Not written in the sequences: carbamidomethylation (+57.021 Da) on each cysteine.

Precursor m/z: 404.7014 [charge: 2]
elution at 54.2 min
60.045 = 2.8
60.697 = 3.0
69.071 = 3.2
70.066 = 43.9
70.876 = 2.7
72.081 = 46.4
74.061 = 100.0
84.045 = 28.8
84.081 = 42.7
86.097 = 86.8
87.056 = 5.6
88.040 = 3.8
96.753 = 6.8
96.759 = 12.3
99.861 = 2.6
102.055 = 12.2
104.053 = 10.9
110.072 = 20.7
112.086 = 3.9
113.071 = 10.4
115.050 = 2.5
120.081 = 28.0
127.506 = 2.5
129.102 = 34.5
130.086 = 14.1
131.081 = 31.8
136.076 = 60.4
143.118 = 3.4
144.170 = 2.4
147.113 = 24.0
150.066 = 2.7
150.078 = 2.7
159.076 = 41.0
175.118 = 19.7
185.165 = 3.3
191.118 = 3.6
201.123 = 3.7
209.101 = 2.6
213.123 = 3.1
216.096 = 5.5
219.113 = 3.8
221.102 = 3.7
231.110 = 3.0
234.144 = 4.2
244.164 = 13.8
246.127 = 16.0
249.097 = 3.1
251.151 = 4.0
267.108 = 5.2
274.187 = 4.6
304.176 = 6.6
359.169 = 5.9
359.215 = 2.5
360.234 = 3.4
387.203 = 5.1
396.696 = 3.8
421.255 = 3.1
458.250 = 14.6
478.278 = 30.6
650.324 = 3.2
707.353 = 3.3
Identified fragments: 175.118 (y1 +R), 274.187 (y2 +V), 421.255 (y3 +F), 478.278 (y4 +G), 650.324 (y6 +GD), 707.353 (y7 +G), 159.076 (b2 +TG), 216.096 (b3 +G), 74.061 (a1), 131.081 (a2), 72.081 (V immonium), 88.040 (D immonium), 112.086 (R-NH3 immonium), 120.081 (F immonium)
Match: TGGDGFVR
Est. probability: 0.99
Mods: none | Molecular formula: C34H53N11O12 | Theoretical neutral mass: 807.3875 Da | Explained intensity: 37% | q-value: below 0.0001 | Protein: Tr-type G domain-containing protein (TRIADDRAFT_37398, B3RSP1)

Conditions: The sample was taken from Trichoplax sp. H2. Sample conditions: material: whole animals. Proteolysis was carried out with trypsin. Note that the data were acquired on Q Exactive with HCD fragmentation.